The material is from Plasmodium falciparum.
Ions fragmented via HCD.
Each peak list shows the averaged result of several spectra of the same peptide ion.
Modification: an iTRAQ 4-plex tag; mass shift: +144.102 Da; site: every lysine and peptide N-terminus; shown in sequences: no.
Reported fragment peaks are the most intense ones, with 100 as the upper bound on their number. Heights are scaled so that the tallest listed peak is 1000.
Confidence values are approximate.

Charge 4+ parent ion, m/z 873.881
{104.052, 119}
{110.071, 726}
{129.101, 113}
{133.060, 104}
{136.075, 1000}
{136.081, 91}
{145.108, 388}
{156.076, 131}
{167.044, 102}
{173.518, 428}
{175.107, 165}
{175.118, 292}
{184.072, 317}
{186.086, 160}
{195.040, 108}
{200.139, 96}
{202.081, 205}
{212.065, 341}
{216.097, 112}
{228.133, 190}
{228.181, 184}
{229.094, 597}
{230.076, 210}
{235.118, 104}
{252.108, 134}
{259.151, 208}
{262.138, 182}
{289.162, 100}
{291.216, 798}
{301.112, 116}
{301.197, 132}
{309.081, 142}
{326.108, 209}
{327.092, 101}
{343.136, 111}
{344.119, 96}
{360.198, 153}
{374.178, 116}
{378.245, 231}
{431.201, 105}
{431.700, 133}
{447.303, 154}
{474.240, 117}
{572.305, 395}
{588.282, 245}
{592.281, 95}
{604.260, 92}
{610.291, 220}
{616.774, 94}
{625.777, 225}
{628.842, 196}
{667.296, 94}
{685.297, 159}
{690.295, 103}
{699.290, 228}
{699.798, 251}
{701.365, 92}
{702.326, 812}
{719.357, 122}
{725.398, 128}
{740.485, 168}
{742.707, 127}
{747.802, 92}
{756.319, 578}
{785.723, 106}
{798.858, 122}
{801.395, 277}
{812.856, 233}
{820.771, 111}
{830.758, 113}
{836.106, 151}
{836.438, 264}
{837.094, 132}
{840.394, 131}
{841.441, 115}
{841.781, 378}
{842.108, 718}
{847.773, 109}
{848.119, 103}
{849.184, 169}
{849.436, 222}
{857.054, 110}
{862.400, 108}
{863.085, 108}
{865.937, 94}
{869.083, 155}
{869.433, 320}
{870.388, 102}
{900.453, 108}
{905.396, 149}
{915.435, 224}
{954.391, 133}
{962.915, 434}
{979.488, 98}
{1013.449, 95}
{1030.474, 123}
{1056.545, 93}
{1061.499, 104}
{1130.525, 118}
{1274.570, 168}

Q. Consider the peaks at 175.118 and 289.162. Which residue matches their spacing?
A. The difference is 114.044, which corresponds to asparagine (N), residue mass 114.043.

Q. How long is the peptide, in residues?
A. 30 residues long.

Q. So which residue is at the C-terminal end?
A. It is arginine (R).

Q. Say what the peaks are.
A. 175.118: y1+ +R, 289.162: y2+ +N, 360.198: y3+ +A, 474.240: y4+ +N, 588.282: y5+ +N, 702.326: y6+ +N, 801.395: y7+ +V, 915.435: y8+ +N, 1130.525: y10+ +TN, 1274.570: y12+ +GS, 259.151: b1+ +N, 610.291: b4+ +STY, 374.178: b5++ +H, 431.201: b6++ +N, 625.777: b10++, 699.290: b11++ +M(+15.99), 756.319: b12++ +N, 812.856: b13++ +I, 905.396: b15++ +NA, 962.915: b16++ +D, 685.297: y6-NH3+, 592.281: b4-H2O+, 616.774: b10-H2O++, 690.295: b11-H2O++, 747.802: b12-NH3++, 954.391: b16-NH3++, 301.112: int(NAD), 343.136: int(NNN), 104.052: M immonium, 110.071: H immonium, 136.075: Y immonium, 145.108: whole tag, 699.798: b11++ iso1

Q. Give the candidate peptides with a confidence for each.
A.
  NSTYHNSTSNM(+15.99)NINADMYGSTNNVNNNANR (confidence 0.99)

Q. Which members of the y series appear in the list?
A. y1, y2, y3, y4, y5, y6, y7, y8, y10 and y12.

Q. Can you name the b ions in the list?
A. b1, b4, b5, b6, b10, b11, b12, b13, b15 and b16.

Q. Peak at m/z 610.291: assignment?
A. At m/z 610.291: b4+, corresponding to the first 4 residues (NSTY), charge 1+.